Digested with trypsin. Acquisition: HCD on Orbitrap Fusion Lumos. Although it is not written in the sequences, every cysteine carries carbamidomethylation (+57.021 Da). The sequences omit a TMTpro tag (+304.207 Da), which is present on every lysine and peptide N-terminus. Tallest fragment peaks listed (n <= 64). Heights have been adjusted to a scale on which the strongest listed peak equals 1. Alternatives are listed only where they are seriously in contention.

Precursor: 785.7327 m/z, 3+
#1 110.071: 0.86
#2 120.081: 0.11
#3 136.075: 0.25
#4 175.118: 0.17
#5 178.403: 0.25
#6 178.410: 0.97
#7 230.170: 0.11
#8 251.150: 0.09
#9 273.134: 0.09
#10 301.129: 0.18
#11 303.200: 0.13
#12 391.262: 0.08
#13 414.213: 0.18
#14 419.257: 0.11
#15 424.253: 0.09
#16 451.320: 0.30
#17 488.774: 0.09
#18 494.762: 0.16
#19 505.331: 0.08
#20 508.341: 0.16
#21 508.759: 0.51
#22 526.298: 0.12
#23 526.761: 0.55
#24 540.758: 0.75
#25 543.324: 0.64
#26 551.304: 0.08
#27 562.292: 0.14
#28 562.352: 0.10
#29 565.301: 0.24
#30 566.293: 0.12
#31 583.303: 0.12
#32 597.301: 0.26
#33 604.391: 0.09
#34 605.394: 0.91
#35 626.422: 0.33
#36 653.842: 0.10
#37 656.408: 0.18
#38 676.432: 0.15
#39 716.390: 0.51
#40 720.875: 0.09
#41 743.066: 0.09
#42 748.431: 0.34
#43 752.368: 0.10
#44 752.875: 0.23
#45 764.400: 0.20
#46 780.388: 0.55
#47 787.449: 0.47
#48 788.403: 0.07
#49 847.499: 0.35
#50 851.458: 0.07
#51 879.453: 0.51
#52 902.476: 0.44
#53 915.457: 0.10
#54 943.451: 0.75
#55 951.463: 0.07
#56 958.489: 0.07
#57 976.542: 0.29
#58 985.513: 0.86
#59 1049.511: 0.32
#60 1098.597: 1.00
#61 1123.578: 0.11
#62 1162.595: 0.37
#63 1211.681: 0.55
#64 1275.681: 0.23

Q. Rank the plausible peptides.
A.
* NM[Oxidation]VDYHLIM[Oxidation]DMIPAISR - firm, 99%

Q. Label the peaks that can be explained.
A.
imm. H: 110.071
imm. Y: 136.075
y1: 175.118
a1: 391.262
internal-YHL: 414.213
b1: 419.257
y5-NH3: 526.298
b6 2+: 540.758
y5: 543.324
b2: 566.293
b7 2+: 597.301
b8 2+: 653.842
y6: 656.408
b4-CH4SO: 716.390
prec-CH4SO 3+: 764.400
b4: 780.388
y7: 787.449
y13 2+: 788.403
b5-CH4SO: 879.453
y8: 902.476
a5: 915.457
b5: 943.451
y9-CH4SO: 985.513
y9: 1049.511
y10-CH4SO: 1098.597
y10: 1162.595
y11-CH4SO: 1211.681
y11: 1275.681

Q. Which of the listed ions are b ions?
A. b1, b2, b4, b5, b6, b7 and b8.

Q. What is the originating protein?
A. RNA cytidine acetyltransferase (NAT10, Q9H0A0), residues 831 to 847.